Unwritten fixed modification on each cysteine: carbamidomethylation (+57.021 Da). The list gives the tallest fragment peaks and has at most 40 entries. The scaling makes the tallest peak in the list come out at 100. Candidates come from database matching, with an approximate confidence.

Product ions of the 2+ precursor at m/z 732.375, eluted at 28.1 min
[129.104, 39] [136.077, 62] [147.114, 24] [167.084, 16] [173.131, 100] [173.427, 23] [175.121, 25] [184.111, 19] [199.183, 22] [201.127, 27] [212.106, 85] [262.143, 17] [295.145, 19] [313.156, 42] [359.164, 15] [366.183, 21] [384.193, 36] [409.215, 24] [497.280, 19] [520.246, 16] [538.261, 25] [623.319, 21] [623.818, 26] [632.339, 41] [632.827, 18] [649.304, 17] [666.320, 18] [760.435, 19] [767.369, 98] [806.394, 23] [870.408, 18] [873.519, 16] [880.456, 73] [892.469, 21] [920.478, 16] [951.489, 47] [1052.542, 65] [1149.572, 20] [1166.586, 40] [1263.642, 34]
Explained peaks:
129.104 y1-H2O
147.114 y1
173.131 a2
184.111 int(PN-CO)
201.127 b2
212.106 int(PN)
262.143 y2
295.145 int(PNT-H2O)
313.156 int(PNT)
359.164 int(TQE)
384.193 int(PNTA)
409.215 y3
497.280 int(PNTAI)
520.246 y4-H2O
538.261 y4
623.319 y11-H2O++
623.818 y11-H2O++ M+1
666.320 y5
767.369 y6
880.456 y7
951.489 y8
1052.542 y9
1166.586 y10
1263.642 y11
Sequence: SIPNTAITQEFDK
Estimated confidence: 99%
Modified residues: none
Calculated mass: 1462.7304 Da
Bond coverage: 11 of 12
Protein: MORN repeat protein (HMPREF0397_0364, D5RAX9)
Residues: 93-105
Protein's organism: Fusobacterium nucleatum

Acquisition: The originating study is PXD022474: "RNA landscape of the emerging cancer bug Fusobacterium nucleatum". The origin of the sample is Fusobacterium nucleatum subsp. nucleatum ATCC 23726. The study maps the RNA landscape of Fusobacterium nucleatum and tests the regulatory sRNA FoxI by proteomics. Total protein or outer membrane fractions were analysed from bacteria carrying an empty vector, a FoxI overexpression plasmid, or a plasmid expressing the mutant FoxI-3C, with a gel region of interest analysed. Experimental condition: strain: ATCC 23726. The proteins had been digested by trypsin. Fragmentation by HCD; spectra measured on Orbitrap Fusion.